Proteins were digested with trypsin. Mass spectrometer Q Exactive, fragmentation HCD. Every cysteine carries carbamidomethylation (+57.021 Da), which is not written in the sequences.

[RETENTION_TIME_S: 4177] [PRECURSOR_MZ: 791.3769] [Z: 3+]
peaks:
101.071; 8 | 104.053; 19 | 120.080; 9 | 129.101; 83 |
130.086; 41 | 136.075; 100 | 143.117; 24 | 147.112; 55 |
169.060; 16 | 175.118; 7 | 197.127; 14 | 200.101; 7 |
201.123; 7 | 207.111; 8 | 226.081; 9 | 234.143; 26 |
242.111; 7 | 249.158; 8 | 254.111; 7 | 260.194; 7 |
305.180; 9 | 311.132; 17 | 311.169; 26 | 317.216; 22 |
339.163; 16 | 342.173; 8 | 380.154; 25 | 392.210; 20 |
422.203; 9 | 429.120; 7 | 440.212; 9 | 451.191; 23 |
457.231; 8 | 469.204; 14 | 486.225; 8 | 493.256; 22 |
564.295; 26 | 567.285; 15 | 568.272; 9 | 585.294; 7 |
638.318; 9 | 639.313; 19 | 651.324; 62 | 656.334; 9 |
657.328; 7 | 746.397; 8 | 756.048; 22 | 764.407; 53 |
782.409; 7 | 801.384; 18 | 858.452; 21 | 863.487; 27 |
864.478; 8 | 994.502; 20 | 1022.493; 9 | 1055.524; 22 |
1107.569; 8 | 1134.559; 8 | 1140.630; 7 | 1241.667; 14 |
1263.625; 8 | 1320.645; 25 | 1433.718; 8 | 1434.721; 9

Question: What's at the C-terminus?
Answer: Lysine (K)

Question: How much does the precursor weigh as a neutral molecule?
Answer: It comes to 2371.109 Da, via (m/z − 1.00728) × 3.

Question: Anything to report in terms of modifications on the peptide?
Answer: Modifications to report: none.

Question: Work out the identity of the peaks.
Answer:
- y1 +K, 147.112
- y2 +S, 234.143
- y3 +A, 305.180
- y4 +S, 392.210
- y5 +T, 493.256
- y6 +A, 564.295
- y7 +S, 651.324
- y8 +L, 764.407
- y9 +V, 863.487
- y10 +M, 994.502
- b2 +QA, 200.101
- b6, 486.225
- b7 +V, 585.294
- b8 +A, 656.334
- y1-H2O, 129.101
- y1-NH3, 130.086
- y8-H2O, 746.397
- b3-NH3, 254.111
- b4-NH3, 311.132
- b6-NH3, 469.204
- b7-H2O, 567.285
- b7-NH3, 568.272
- b8-H2O, 638.318
- b8-NH3, 639.313
- b9-H2O, 801.384
- a1, 101.071
- internal-LS, 201.123
- imm M, 104.053
- imm Y, 136.075

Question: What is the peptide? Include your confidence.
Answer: QAAGSAVAYLDDDTMVLSATSASK
Match confidence: 99%

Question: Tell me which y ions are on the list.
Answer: y1, y2, y3, y4, y5, y6, y7, y8, y9 and y10.

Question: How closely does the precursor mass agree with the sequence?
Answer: Expected m/z 791.3810; deviation -5.2 ppm.

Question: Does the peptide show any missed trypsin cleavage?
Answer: Count: 0.

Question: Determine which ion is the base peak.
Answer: m/z: 136.075 | Ion: imm Y | Description: the immonium ion of tyrosine